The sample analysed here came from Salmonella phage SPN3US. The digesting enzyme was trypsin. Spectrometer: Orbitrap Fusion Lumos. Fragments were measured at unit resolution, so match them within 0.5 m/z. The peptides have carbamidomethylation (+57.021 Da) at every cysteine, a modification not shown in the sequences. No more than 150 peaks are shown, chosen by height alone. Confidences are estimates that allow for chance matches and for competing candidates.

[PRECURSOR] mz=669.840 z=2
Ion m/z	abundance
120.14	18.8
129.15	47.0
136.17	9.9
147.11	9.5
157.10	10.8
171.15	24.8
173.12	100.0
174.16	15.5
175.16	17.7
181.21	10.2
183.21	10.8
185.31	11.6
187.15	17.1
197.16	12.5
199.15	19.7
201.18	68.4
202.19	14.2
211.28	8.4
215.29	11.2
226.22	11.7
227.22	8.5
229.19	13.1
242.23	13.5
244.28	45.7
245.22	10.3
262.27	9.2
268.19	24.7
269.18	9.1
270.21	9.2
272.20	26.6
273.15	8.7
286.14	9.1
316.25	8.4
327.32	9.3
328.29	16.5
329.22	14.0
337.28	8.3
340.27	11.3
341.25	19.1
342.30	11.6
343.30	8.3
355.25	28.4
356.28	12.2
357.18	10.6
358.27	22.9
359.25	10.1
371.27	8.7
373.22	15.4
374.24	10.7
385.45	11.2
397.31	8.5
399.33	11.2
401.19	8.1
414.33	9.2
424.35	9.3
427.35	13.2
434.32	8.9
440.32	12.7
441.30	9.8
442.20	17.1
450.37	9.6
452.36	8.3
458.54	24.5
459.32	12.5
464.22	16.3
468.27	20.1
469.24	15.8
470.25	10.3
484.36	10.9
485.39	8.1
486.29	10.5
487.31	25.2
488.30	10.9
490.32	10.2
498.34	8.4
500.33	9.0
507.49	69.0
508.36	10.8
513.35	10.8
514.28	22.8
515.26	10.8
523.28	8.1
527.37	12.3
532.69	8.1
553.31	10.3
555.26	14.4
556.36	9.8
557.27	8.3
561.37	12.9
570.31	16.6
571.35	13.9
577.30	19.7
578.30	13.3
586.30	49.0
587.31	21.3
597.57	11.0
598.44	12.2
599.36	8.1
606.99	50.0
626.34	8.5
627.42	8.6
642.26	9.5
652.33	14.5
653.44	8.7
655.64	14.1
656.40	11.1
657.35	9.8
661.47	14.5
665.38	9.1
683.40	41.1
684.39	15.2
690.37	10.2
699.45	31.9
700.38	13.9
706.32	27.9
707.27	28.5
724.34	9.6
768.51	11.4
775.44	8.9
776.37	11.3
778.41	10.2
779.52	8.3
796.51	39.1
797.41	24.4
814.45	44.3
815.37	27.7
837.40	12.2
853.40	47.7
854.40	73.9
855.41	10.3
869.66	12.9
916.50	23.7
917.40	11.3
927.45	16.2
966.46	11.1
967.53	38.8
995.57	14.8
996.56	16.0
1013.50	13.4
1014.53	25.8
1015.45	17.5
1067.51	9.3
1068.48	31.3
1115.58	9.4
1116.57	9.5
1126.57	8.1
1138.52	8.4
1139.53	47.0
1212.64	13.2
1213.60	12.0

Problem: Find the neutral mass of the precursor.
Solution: M = (m/z − 1.00728) × 2 = 1337.665 Da.

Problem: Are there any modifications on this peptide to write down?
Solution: Modifications to report: none.

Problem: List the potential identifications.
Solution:
1) SIATLFELCER, almost certain, 99%

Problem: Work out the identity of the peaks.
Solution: y1 at 175.16; y3 at 464.22; y4 at 577.30; y5 at 706.32; y6 at 853.40; y7 at 966.46; y8 at 1067.51; y9 at 1138.52; b2 at 201.18; b3 at 272.20; b4 at 373.22; b5 at 486.29; b2-H2O at 183.21; b4-H2O at 355.25; b5-H2O at 468.27; a2 at 173.12; a3 at 244.28; F immonium at 120.14

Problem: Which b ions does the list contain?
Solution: b2, b3, b4 and b5.